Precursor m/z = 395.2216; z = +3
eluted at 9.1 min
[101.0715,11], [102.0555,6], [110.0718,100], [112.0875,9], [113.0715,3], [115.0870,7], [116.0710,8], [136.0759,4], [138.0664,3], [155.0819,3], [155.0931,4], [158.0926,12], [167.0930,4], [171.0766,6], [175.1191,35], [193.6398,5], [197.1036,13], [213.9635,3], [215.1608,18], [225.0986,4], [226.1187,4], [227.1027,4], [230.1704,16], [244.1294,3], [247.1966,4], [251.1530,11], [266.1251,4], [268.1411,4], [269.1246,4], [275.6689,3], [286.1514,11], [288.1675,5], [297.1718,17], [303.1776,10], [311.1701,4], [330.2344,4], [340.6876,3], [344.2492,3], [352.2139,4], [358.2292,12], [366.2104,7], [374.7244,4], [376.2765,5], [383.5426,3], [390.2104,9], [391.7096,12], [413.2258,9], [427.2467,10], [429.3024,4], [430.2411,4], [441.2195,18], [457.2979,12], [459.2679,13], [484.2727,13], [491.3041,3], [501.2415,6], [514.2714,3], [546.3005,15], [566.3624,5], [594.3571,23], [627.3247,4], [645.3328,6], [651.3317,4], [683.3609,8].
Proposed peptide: (tmt)-RDHSGVQR, probability 99%
Elemental formula: C45[13C]4H83N18[15N]O15
Monoisotopic mass: 1182.6421 Da
Explained intensity: 52%
Cleavages seen: 7 of 7
Neutral mass: 1182.643 Da
Order not fixed by the main ion series: none
Peak assignments:
101.0715: Q immonium
110.0718: H immonium
112.0875: R-NH3 immonium
158.0926: y1-NH3
175.1191: y1
193.6398: b1++
197.1036: int. HS-CO
225.0986: int. HS
226.1187: int. SGV-H2O
230.1704: whole tag
244.1294: int. SGV
251.1530: b2++
286.1514: y2-NH3
303.1776: y2
311.1701: b3-NH3++
391.7096: b5++
459.2679: y4
484.2727: b2-NH3
546.3005: y5
683.3609: y6

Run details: Origin (species): Mus musculus. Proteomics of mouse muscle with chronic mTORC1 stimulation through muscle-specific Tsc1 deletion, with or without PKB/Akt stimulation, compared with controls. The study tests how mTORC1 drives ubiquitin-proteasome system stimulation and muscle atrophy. Recorded for this sample: material: skeletal muscle. Protease: trypsin. The peptides were measured on Q Exactive HF.